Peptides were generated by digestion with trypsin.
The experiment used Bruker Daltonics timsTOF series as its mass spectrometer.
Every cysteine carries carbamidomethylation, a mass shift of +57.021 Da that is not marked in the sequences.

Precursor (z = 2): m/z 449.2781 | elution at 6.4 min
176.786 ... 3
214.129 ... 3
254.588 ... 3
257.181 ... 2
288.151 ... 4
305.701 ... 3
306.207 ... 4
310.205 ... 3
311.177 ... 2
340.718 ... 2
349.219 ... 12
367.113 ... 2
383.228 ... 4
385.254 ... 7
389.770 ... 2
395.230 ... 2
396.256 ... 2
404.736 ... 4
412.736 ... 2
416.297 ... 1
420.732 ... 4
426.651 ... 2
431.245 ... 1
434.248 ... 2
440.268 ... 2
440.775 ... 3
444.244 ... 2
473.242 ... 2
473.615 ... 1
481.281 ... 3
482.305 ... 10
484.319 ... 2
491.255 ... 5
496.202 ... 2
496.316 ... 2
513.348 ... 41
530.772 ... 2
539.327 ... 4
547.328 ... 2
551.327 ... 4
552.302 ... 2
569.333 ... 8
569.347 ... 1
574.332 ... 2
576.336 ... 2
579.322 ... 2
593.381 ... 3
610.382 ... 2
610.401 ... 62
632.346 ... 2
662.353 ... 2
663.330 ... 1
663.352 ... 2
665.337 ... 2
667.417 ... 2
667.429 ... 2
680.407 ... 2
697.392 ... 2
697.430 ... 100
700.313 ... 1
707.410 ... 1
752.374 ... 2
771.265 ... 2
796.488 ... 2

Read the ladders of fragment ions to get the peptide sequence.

The precursor ion (m/z 449.2781, charge 2+) has a neutral mass of 896.542 Da.

The y series is read from the C-terminus and starts from water plus a proton (19.018):
y? 416.297: +397.279 = a gap, left open
y? 513.348: +97.051 = P
y? 610.401: +97.053 = P
y? 697.430: +87.029 = S
y? 796.488: +99.058 = V
Taking the last y ion from MH+ leaves 101.06 = T

Combined: TVSPP(397.279 Da). These steps give only the mass of each gap.

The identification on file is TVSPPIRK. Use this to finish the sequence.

IRK accounts for the 397.279 gap (calc. 397.280).
Whole peptide: calculated 896.544 Da, measured 896.542.

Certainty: 0.98
Ion assignments: 257.181: y4++; 288.151: b3+; 305.701: y5++; 349.219: y6++; 416.297: y3+; 440.268: parent-H2O++; 440.775: parent-NH3++; 496.316: y4-NH3+; 513.348: y4+; 593.381: y5-NH3+; 610.401: y5+; 680.407: y6-NH3+; 697.430: y6+; 796.488: y7+